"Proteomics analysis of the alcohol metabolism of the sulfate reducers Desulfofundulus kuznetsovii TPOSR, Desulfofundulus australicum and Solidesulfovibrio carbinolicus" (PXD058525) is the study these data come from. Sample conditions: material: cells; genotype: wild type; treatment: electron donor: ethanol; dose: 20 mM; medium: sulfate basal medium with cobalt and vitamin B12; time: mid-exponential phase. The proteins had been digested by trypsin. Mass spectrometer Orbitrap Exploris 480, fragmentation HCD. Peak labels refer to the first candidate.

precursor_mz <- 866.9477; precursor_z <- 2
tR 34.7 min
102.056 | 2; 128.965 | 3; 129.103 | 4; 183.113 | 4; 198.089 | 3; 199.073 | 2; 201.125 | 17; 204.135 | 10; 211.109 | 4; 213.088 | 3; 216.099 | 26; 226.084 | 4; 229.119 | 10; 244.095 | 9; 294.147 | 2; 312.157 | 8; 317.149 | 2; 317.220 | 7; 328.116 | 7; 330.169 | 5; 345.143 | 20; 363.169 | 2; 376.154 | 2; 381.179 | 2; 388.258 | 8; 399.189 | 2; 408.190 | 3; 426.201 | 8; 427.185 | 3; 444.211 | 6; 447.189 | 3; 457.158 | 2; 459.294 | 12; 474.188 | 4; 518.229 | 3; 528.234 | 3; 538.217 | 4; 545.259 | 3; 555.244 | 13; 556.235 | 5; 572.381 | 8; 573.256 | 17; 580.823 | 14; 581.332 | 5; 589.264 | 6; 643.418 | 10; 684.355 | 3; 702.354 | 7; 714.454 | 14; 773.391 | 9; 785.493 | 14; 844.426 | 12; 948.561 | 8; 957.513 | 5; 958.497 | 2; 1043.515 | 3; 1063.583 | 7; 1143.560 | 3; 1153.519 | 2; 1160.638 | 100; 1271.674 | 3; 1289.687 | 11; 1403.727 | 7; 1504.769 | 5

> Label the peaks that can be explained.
{"a1": 102.056, "y1-18": 129.103, "internal TN-18": 198.089, "a2": 201.125, "y2": 204.135, "b2-18": 211.109, "internal PD": 213.088, "internal TN": 216.099, "internal NE-18": 226.084, "b2": 229.119, "internal NE": 244.095, "b3-18": 312.157, "y3": 317.220, "b3": 330.169, "internal TNE": 345.143, "internal PDY": 376.154, "y4": 388.258, "b4-18": 426.201, "b4-17": 427.185, "b4": 444.211, "internal PDYA": 447.189, "y5": 459.294, "internal PDYAA": 518.229, "a5": 545.259, "b5-18": 555.244, "y6": 572.381, "b5": 573.256, "y12^2+": 580.823, "internal PDYAAA": 589.264, "y7": 643.418, "y8": 714.454, "y9": 785.493, "y10": 948.561, "y11": 1063.583, "y12": 1160.638, "y13-18": 1271.674, "y13": 1289.687, "y14": 1403.727, "y15": 1504.769}

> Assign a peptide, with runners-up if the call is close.
1. EVTNEPDYAAALAALGK (99%)